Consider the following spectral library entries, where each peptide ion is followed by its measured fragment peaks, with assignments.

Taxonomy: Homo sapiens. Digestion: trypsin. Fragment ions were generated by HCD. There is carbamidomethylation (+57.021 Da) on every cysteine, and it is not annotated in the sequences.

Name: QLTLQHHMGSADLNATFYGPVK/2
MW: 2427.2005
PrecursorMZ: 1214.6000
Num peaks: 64
110.071 12 imm. H
120.080 44 imm. F
129.102 12 y1-H2O
136.075 11 imm. Y
138.054 7
147.112 16 y1
155.081 8 GP internal
169.133 11
242.148 8 b2
265.116 17
275.123 7 HH internal
277.116 7
279.169 33
293.111 20
325.185 8 b3-H2O
343.195 7 b3
343.232 25 y3
400.253 49 y4
440.178 9
563.316 39 y5
566.327 7 b5-H2O
611.352 8
651.798 7 b12-NH3²⁺
676.374 10
703.384 7 b6-H2O
704.368 12 b6-NH3
710.387 16 y6
721.396 11 b6
725.334 8
741.436 13
750.445 8
765.357 9 b14-NH3²⁺
800.875 8 b15-NH3²⁺
809.397 8
811.431 11 y7
813.428 9
824.400 7
830.457 6 a7
841.425 21 b7-NH3
842.393 17
850.909 9 b16-H2O²⁺
854.405 10 y16²⁺
858.459 10 b7
882.467 9 y8
922.934 20 y17²⁺
972.468 9 b8-NH3
978.455 9 y18-NH3²⁺
989.492 7 b8
996.516 9 y9
1009.412 6
1034.975 6 b19-NH3²⁺
1103.603 9
1109.594 19 y10
1185.916 8
1196.582 22
1205.593 34 parent-H2O²⁺
1206.089 100 parent-NH3²⁺
1291.579 16
1299.592 19
1302.582 13 b12-NH3
1382.681 7 y13
1439.707 24 y14
1570.746 22 y15
1707.802 24 y16
Certainty: firm, 99%

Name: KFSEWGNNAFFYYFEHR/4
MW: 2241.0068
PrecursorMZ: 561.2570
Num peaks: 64
120.081 100 imm. F
129.102 19
130.065 31
132.081 7
136.075 45 imm. Y
158.092 5 y1-NH3
159.091 37 imm. W
170.060 2
172.072 4 GN internal
175.119 21 y1
187.086 6
191.117 6 AF-CO internal
212.066 5
219.112 5 AF internal
229.093 2 NN internal
231.148 5
235.107 2 FS internal
244.165 4
258.160 2 b2-H2O
267.148 35 FF-CO internal
269.088 8
276.170 6 b2
283.143 34 FY-CO internal
294.167 2 y2-H2O
295.103 5
295.144 19 FF internal
298.118 3
299.139 15
300.131 3 NNA internal
311.139 11 FY internal
312.177 44 y2
333.155 6 NAF internal
340.126 2
346.138 5 FSE-H2O internal
357.155 4
364.149 2 FSE internal
367.139 7
376.179 8 y5²⁺
385.150 5
441.220 21 y3
442.172 10
455.166 4
457.711 16 y6²⁺
474.231 7 b4-H2O
482.218 5 b8²⁺
492.243 10 b4
521.760 2
522.249 2
531.245 19 y7²⁺
588.287 51 y4
595.291 3
604.778 10 y8²⁺
606.284 7
678.325 6 b5
716.383 4
735.339 5 b6
751.350 69 y5
765.829 4
849.381 8 b7
914.414 56 y6
946.406 6 b8-NH3
1061.481 21 y7
1208.547 6 y8
1209.567 2
Certainty: firm, 99%